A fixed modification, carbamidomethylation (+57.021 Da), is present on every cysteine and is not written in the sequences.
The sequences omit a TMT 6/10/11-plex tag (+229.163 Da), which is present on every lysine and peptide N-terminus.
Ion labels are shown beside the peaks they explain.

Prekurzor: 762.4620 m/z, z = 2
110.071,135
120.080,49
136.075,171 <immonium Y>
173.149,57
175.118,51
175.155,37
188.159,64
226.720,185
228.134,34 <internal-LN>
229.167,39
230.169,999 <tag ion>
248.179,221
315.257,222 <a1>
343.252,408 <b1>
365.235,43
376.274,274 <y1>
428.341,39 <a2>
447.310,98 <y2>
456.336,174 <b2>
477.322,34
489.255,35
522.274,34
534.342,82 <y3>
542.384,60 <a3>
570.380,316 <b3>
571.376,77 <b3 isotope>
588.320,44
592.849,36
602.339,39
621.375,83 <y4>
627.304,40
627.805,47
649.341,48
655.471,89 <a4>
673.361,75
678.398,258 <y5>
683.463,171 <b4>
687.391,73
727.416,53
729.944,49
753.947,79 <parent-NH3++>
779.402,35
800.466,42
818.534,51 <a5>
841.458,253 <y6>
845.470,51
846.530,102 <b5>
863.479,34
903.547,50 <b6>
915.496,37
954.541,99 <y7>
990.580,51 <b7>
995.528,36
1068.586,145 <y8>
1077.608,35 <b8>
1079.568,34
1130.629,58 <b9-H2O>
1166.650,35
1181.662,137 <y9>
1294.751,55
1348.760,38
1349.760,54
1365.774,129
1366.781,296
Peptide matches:
#1 LLNLYGSSAK (confidence 99%)
Elemental formula: C64[13C]8H120N14[15N]2O19 | Calculated monoisotopic mass: 1522.9125 Da | Precursor mass error: -2.0 ppm | Intensity explained: 66% | Cleavages seen: 9 of 9 | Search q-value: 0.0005 | Organism: Arabidopsis thaliana | Observed mass: 1522.909 Da | Order not fixed by the main ion series: none

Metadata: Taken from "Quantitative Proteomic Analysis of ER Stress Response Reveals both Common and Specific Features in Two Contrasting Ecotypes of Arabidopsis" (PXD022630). Sample from Arabidopsis thaliana. Sample details: material: whole seedlings. Proteolysis was carried out with trypsin. Instrument = Q Exactive; fragmentation = HCD.